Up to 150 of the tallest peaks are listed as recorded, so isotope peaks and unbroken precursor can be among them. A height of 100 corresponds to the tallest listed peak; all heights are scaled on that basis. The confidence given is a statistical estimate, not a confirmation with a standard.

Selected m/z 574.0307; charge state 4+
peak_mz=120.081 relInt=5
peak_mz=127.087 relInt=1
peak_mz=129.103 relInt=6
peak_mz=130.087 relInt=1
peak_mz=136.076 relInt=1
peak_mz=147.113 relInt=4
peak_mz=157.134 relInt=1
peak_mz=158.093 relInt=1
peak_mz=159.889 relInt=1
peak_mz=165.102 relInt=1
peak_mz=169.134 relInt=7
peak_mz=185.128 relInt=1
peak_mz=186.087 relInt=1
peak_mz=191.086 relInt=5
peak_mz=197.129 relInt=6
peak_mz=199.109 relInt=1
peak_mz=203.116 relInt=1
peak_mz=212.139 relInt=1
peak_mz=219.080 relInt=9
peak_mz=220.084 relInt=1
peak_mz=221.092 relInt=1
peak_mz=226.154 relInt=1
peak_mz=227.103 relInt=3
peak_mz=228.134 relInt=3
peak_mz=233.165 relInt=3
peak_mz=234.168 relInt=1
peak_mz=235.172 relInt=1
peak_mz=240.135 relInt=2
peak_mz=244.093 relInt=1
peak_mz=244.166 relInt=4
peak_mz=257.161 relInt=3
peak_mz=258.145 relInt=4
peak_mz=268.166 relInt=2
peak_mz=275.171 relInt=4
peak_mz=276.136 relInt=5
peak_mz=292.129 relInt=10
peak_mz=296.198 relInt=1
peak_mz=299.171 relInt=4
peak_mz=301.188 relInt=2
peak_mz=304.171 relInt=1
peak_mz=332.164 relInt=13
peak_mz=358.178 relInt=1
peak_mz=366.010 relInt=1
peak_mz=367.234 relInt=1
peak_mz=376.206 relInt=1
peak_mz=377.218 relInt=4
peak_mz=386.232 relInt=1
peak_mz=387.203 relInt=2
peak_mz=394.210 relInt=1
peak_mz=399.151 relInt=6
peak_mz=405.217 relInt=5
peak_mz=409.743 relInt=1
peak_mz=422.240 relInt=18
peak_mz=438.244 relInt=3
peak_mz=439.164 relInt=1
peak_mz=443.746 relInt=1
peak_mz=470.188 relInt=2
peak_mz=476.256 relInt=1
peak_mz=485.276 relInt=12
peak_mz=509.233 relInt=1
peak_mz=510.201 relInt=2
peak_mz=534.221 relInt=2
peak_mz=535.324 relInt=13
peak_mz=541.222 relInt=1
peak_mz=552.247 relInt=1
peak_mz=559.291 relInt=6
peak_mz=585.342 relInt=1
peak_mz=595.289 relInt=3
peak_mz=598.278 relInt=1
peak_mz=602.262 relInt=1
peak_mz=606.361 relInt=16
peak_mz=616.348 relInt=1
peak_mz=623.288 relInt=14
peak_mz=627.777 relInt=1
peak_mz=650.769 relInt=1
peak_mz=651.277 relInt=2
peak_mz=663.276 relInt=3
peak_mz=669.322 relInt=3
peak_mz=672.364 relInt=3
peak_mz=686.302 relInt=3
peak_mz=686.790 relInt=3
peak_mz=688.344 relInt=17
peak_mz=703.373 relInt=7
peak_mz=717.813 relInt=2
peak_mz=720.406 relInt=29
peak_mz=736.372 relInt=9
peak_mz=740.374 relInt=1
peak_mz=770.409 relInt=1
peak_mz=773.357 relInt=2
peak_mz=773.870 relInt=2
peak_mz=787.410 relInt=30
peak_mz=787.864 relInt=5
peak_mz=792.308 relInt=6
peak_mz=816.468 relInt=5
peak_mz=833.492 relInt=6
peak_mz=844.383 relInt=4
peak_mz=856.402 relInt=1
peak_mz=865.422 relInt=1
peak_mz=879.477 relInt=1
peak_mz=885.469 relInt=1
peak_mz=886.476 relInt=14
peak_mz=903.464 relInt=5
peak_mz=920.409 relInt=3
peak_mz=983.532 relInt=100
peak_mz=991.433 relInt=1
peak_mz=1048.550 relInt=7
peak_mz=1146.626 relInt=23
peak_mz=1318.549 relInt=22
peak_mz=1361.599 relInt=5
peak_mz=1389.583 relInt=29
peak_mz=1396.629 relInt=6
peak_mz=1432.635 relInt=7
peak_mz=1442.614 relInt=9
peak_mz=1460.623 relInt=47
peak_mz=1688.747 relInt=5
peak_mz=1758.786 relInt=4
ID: KM[+15.9949]EEEEKPEGDAALNALFQK (0.99)
Modified residues: oxidation on M2
Molecular formula: C98H157N25O36S
Calculated mass: 2292.0944 Da
Precursor mass error: -0.3 ppm
Matched intensity: 43%
Backbone bonds with an ion: 15 of 19
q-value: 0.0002
Precursor neutral mass: 2292.094 Da
Stretches of unproven order: K1-M2, E9-G10
Peak assignments: y1 (147.113), y2 (275.171), y3 (422.240), y4 (535.324), y4++ (268.166), y5 (606.361), y6 (720.406), y7 (833.492), b2 (276.136), b4 (534.221), b6 (792.308), b7 (920.409), b8++ (509.233), b10++ (602.262), b11 (1318.549), b12 (1389.583), b13 (1460.623), b15++ (844.383), b16 (1758.786), y1-H2O (129.103), y1-NH3 (130.087), y2-H2O (257.161), y2-NH3 (258.145), y3-NH3 (405.217), y6-NH3 (703.373), y7-NH3 (816.468), b2-CH4SO (212.139), b7-CH4SO (856.402), b11-H2O++ (650.769), b12-NH3++ (686.790), b13-CH4SO (1396.629), b13-H2O (1442.614), a13 (1432.635), internal-GDA (244.093), internal-ALN (299.171), internal-PEGD (399.151), internal-PEGDA (470.188), internal-PEGDAA (541.222), imm F (120.081)

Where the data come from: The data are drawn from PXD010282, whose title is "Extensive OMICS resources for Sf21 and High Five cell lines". The study covers Spodoptera frugiperda and Trichoplusia ni. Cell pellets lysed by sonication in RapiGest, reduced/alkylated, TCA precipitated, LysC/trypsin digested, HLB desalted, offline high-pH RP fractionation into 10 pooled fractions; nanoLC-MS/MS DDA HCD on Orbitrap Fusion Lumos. Recorded for this sample: strain: High Five; material: cells; extract: tryptic peptides, high pH reversed-phase prefractionated; method: MaxQuant Andromeda peak list, HCD FTMS. Proteolysis: trypsin. These are deconvoluted peaks, so an ion of higher charge, the precursor included, can appear at its 1+ m/z.